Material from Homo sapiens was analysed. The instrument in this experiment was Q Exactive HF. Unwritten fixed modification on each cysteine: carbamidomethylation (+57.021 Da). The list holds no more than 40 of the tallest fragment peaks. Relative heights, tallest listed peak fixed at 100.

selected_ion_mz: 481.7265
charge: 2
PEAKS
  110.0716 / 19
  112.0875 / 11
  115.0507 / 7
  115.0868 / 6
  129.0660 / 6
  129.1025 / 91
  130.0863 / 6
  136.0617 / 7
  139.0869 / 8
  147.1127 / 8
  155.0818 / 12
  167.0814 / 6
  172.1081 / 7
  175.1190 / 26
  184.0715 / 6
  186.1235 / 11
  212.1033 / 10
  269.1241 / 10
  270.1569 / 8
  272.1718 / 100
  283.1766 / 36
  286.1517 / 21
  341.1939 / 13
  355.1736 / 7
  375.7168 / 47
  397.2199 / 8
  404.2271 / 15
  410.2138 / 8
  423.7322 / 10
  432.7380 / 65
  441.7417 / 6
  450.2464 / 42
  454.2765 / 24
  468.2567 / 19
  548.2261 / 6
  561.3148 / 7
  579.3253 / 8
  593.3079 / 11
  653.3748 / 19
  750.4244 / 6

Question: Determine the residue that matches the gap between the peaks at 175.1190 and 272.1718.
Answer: That is a gap of 97.0528, so it matches proline (P) (residue mass 97.0528).

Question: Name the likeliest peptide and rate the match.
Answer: GPGT[+79.9663]IGQPR
Probability: 0.99
Other contenders: none in contention

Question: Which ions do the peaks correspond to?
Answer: imm R-NH3 = 112.0875 | b2 = 155.0818 | y1 = 175.1190 | b3 = 212.1033 | y2 = 272.1718 | y8-H3PO4++ = 404.2271 | parent-H3PO4++ = 432.7380 | b7-H3PO4 = 593.3079 | y6-H3PO4 = 653.3748

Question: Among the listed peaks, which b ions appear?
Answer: b2 and b3.